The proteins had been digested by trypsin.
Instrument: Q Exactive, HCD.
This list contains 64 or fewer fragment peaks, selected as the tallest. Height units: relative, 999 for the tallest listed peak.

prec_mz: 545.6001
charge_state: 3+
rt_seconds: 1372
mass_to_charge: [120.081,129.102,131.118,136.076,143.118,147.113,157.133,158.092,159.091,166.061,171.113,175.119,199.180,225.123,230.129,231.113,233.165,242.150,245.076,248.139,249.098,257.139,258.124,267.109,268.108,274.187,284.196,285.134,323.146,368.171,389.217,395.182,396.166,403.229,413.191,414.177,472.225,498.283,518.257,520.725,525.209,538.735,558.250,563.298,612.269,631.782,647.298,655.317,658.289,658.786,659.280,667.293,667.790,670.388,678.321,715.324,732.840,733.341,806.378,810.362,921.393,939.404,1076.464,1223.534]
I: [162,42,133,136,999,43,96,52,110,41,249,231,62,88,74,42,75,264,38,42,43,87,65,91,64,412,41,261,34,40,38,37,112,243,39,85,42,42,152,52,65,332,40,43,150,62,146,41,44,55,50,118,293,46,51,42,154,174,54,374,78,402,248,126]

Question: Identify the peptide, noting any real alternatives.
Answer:
- GLLQFHEYEDEVR (0.99)

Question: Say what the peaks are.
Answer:
120.081,immonium F
136.076,immonium Y
143.118,a2+
158.092,y1-NH3+
171.113,b2+
175.119,y1+
242.150,internal-LQ
245.076,internal-ED
249.098,internal-HE-H2O
257.139,internal-FH-CO
267.109,internal-HE
274.187,y2+
284.196,b3+
285.134,internal-FH
389.217,internal-LQF
396.166,internal-FHE-H2O
403.229,y3+
413.191,internal-QFH
414.177,internal-FHE
518.257,y4+
538.735,y8++
612.269,y9++
647.298,y5+
667.293,y10-H2O++
667.790,y10-NH3++
732.840,y11++
733.341,y11++ isotope
810.362,y6+
921.393,y7-H2O+
939.404,y7+
1076.464,y8+
1223.534,y9+

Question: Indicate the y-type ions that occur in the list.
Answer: y1, y2, y3, y4, y5, y6, y7, y8, y9 and y11.

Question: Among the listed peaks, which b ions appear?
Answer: b2 and b3.

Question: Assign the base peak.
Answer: The peak at m/z 143.118 belongs to a2+, i.e. the first 2 residues (GL), charge 1+, minus CO.

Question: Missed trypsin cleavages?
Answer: The peptide contains none.